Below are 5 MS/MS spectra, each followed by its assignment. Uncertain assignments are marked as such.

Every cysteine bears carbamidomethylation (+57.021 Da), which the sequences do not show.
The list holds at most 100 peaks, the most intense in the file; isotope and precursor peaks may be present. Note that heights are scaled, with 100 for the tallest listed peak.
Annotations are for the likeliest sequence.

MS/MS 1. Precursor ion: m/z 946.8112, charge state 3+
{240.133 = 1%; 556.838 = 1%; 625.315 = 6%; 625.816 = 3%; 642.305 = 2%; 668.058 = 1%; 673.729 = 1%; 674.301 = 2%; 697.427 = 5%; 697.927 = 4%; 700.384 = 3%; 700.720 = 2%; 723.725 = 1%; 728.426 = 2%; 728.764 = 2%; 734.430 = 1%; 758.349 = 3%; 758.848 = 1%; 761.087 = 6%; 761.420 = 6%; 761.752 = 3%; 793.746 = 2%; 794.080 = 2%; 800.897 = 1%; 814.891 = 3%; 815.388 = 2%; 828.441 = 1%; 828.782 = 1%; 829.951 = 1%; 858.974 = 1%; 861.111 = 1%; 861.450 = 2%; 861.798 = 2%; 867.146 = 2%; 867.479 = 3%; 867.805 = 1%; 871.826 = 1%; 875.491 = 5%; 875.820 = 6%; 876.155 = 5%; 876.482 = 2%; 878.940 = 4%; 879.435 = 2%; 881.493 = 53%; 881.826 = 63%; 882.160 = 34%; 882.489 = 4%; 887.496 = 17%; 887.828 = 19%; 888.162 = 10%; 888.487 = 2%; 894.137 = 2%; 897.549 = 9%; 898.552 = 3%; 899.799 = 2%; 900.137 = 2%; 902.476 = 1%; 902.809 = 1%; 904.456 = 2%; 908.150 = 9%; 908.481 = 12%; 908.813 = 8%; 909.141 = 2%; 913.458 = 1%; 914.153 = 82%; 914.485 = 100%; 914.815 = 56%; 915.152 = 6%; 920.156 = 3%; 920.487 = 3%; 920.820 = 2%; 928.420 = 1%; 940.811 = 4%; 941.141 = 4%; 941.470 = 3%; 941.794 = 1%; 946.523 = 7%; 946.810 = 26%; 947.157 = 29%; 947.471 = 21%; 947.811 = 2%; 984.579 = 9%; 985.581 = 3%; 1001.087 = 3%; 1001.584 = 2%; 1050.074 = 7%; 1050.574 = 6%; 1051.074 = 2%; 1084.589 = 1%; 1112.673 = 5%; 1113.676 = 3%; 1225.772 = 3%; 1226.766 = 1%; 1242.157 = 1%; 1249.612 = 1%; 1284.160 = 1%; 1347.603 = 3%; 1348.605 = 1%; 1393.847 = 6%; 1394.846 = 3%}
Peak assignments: no ion series assigned
Sequence: no confident match
Neutral mass: 2837.412 Da

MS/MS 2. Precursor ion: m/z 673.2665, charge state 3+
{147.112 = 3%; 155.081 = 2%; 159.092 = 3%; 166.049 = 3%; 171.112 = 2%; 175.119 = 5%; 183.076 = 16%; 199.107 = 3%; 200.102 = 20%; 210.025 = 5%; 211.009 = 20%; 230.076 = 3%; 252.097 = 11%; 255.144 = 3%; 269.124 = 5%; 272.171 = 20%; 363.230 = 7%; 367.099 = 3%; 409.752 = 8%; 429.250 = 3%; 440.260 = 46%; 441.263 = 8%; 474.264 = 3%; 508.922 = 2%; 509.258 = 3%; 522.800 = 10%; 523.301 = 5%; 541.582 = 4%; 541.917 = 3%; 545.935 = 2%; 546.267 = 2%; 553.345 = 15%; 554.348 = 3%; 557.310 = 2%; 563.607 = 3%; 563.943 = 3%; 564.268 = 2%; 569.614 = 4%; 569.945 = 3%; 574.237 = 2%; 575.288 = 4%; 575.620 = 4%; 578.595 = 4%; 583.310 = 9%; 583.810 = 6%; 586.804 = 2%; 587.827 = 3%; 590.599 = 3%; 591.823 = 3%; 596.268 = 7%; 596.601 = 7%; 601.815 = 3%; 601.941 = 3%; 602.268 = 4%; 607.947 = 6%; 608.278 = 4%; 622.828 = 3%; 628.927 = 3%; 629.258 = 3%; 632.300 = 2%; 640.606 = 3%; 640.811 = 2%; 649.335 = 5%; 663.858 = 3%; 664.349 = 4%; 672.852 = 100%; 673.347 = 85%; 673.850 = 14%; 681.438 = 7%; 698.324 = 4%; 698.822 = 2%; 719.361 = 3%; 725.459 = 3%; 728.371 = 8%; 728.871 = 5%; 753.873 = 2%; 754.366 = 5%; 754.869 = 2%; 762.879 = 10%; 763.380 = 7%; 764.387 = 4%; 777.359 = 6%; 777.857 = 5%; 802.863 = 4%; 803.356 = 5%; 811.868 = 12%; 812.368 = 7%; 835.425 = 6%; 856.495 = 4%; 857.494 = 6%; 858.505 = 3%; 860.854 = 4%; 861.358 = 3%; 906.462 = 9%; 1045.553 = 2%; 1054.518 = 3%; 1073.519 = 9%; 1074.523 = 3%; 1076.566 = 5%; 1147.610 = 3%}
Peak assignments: 175.119: y1, 272.171: y2, 440.260: y4, 553.345: y5, 681.438: y6, 409.752: y7^2, 522.800: y9^2, 200.102: b2, 367.099: b3, 255.144: y2-17, 557.310: y10-98^2, 640.811: y11-98^2, 698.324: y12-98^2, 777.359: y14-98^2, 860.854: y15-98^2, 183.076: b2-17, 269.124: b3-98, 640.606: precursor-98^3, 441.263: y4 13C, 523.301: y9^2 13C, 554.348: y5 13C, 698.822: y12-98^2 13C, 777.857: y14-98^2 13C, 861.358: y15-98^2 13C
Sequence: AQS[+79.9663]GTDS[+79.9663]S[+79.9663]PEHKIPAPR
Conf.: 98%
Not ruled out: -
Neutral mass: 2016.778 Da

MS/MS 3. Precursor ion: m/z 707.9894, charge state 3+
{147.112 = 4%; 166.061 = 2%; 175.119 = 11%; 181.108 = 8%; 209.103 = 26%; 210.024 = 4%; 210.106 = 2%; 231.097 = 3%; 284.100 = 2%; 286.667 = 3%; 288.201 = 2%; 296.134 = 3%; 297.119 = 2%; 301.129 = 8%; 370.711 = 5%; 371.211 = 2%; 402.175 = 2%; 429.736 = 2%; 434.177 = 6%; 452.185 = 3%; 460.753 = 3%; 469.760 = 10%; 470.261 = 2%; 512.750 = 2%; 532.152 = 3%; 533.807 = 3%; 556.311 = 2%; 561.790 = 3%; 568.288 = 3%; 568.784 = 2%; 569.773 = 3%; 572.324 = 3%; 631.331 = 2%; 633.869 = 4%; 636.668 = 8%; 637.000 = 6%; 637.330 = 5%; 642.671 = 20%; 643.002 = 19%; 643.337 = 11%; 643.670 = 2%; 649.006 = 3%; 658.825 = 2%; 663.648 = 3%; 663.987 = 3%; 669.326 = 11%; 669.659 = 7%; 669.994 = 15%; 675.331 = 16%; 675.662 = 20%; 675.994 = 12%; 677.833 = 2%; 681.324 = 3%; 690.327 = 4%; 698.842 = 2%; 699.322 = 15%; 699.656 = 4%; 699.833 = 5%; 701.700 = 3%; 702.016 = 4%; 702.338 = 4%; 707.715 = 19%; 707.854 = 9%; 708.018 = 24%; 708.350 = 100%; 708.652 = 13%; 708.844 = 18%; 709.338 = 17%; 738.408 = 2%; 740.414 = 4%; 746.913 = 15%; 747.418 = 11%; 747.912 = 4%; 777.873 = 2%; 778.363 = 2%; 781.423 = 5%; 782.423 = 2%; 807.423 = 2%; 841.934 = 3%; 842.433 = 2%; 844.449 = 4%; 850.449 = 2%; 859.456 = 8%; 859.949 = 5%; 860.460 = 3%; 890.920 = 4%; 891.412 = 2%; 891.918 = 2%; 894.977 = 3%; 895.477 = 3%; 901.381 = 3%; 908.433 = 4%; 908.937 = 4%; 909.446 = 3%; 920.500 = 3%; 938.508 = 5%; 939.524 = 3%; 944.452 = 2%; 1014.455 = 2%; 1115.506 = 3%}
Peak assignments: 175.119: y1, 572.324: y5, 286.667: y5^2, 740.414: y7, 370.711: y7^2, 938.508: y9, 469.760: y9^2, 533.807: y10^2, 633.869: y12^2, 746.913: y14^2, 209.103: b2, 296.134: b3, 920.500: y9-18, 460.753: y9-18^2, 738.408: y14-17^2, 781.423: y15-98^2, 908.433: y17-98^2, 532.152: b5-98, 181.108: a2, 675.331: precursor-98^3, 210.106: b2 13C, 371.211: y7^2 13C, 470.261: y9^2 13C, 675.662: precursor-98^3 13C, 675.994: precursor-98^3 13C2, 747.418: y14^2 13C, 747.912: y14^2 13C2, 908.937: y17-98^2 13C, 909.446: y17-98^2 13C2, 939.524: y9 13C
Sequence: HASS[+79.9663]S[+79.9663]PESLKPTPAPGSRR
Conf.: 80%
Not ruled out: HAS[+79.9663]SS[+79.9663]PESLKPTPAPGSRR [15%]
Neutral mass: 2120.946 Da

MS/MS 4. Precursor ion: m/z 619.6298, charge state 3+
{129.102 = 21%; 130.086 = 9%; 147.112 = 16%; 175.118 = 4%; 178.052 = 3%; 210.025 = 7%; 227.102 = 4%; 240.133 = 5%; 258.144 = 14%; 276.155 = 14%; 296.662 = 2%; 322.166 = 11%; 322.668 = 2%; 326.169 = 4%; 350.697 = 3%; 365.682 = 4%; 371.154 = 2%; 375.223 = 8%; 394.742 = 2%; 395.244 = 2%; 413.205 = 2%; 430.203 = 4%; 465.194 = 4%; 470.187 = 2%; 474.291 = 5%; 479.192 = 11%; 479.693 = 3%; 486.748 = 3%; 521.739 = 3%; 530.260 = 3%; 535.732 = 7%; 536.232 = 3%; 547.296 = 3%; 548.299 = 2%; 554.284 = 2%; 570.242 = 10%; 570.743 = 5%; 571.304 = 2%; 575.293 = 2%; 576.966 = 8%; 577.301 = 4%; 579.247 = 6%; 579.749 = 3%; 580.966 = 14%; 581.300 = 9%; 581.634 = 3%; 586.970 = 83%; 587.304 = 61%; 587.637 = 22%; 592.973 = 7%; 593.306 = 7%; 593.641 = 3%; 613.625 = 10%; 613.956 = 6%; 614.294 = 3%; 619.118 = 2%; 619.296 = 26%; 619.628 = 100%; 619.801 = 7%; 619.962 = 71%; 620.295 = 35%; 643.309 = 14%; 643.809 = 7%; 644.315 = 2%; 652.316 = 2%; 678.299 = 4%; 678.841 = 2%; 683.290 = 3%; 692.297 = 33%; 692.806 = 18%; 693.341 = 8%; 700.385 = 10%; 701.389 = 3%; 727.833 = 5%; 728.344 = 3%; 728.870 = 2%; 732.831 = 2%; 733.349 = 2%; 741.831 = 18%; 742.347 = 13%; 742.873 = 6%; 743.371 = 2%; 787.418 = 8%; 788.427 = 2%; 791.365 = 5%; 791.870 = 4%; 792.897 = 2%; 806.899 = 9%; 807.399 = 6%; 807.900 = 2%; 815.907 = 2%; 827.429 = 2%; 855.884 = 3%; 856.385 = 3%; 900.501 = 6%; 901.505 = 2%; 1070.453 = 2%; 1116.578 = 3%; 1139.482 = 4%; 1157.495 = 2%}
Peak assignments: 147.112: y1, 276.155: y2, 375.223: y3, 474.291: y4, 700.385: y6, 350.697: y6^2, 787.418: y7, 900.501: y8, 1116.578: y10, 371.154: b6^2, 479.192: b8^2, 1070.453: b9, 535.732: b9^2, 1157.495: b10, 579.247: b10^2, 692.297: b12^2, 741.831: b13^2, 791.365: b14^2, 855.884: b15^2, 129.102: y1-18, 130.086: y1-17, 258.144: y2-18, 322.166: b6-98^2, 365.682: b7-98^2, 430.203: b8-98^2, 470.187: b8-18^2, 486.748: b9-98^2, 1139.482: b10-18, 530.260: b10-98^2, 570.242: b10-18^2, 683.290: b12-18^2, 732.831: b13-18^2, 806.899: b15-98^2, 586.970: precursor-98^3, 613.625: precursor-18^3, 619.628: precursor^3, 227.102: internal-PE, 326.169: internal-PEV, 413.205: internal-SPEV, 554.284: internal-PEVVE, 322.668: b6-98^2 13C, 479.693: b8^2 13C, 536.232: b9^2 13C, 570.743: b10-18^2 13C, 579.749: b10^2 13C, 587.304: precursor-98^3 13C, 587.637: precursor-98^3 13C2, 613.956: precursor-18^3 13C, 614.294: precursor-18^3 13C2, 619.962: precursor^3 13C, 620.295: precursor^3 13C2, 692.806: b12^2 13C, 701.389: y6 13C, 788.427: y7 13C, 791.870: b14^2 13C, 807.399: b15-98^2 13C, 807.900: b15-98^2 13C2, 856.385: b15^2 13C, 901.505: y8 13C
Sequence: SS[+79.9663]RRSSSELSPEVVEK
Conf.: 40%
Not ruled out: SSRRSS[+79.9663]SELSPEVVEK [25%]; SSRRS[+79.9663]SSELSPEVVEK [15%]; S[+79.9663]SRRSSSELSPEVVEK [15%]
Neutral mass: 1855.868 Da

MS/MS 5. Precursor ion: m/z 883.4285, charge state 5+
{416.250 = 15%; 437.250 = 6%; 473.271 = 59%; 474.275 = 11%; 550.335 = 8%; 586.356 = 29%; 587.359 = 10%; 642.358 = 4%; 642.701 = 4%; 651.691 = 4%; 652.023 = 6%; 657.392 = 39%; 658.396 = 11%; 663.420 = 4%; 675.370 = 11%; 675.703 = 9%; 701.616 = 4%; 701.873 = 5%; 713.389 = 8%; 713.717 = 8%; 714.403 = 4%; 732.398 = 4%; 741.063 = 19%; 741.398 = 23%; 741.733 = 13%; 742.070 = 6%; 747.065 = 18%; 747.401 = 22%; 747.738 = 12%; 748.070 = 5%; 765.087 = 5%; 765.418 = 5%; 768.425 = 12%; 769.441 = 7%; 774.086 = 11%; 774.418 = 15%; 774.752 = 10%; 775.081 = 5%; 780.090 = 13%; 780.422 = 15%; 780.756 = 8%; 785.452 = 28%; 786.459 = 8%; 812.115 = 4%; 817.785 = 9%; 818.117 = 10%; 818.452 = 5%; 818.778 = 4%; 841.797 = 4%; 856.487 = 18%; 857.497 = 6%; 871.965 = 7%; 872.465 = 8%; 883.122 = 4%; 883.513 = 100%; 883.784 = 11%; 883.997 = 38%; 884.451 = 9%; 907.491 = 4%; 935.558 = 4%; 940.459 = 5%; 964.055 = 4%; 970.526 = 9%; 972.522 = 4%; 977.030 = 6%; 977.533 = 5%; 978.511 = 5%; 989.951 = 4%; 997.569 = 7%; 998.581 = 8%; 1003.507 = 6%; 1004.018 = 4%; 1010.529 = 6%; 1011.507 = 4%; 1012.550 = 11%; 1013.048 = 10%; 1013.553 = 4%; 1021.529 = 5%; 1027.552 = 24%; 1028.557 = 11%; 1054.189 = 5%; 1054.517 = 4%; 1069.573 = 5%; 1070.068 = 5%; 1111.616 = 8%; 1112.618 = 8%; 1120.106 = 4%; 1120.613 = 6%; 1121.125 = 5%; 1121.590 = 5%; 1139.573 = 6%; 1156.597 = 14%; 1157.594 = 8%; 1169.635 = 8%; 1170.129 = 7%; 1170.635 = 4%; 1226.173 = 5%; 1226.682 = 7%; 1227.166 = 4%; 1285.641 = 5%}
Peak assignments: 416.250: y4, 473.271: y5, 586.356: y6, 657.392: y7, 785.452: y8, 856.487: y9, 970.526: y10, 1027.552: y11, 1156.597: y12, 1285.641: y13, 437.250: b4, 550.335: b5, 663.420: b6, 935.558: b9, 871.965: b16^2, 977.030: b18^2, 651.691: b18^3, 1012.550: b19^2, 675.370: b19^3, 1069.573: b20^2, 713.389: b20^3, 1120.106: b21^2, 747.065: b21^3, 1169.635: b22^2, 780.090: b22^3, 1226.173: b23^2, 817.785: b23^3, 768.425: y8-17, 1010.529: y11-17, 1139.573: y12-17, 474.275: y5 13C, 587.359: y6 13C, 652.023: b18^3 13C, 658.396: y7 13C, 675.703: b19^3 13C, 713.717: b20^3 13C, 747.401: b21^3 13C, 747.738: b21^3 13C2, 748.070: b21^3 13C3, 769.441: y8-17 13C, 780.422: b22^3 13C, 780.756: b22^3 13C2, 786.459: y8 13C, 818.117: b23^3 13C, 818.452: b23^3 13C2, 818.778: b23^3 13C3, 857.497: y9 13C, 872.465: b16^2 13C, 977.533: b18^2 13C, 1013.048: b19^2 13C, 1013.553: b19^2 13C2, 1028.557: y11 13C, 1070.068: b20^2 13C, 1120.613: b21^2 13C, 1121.125: b21^2 13C2, 1157.594: y12 13C, 1170.129: b22^2 13C, 1170.635: b22^2 13C2, 1226.682: b23^2 13C, 1227.166: b23^2 13C2
Sequence: TVVHLLSGKS[+79.9663]PKKSAEPLANTVLAS[+79.9663]ET[+79.9663]EEEGNAQALGPTAK
Conf.: 65%
Not ruled out: TVVHLLSGKSPKKS[+79.9663]AEPLANTVLAS[+79.9663]ET[+79.9663]EEEGNAQALGPTAK [20%]
Neutral mass: 4412.106 Da

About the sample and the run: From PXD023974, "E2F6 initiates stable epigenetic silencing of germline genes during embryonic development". This one is from Mus musculus. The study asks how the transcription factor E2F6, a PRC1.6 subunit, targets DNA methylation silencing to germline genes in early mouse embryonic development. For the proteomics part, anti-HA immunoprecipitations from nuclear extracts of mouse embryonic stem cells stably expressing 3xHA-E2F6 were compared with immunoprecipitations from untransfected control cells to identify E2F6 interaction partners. The mass spectrometer used for acquisition was Q Exactive Plus.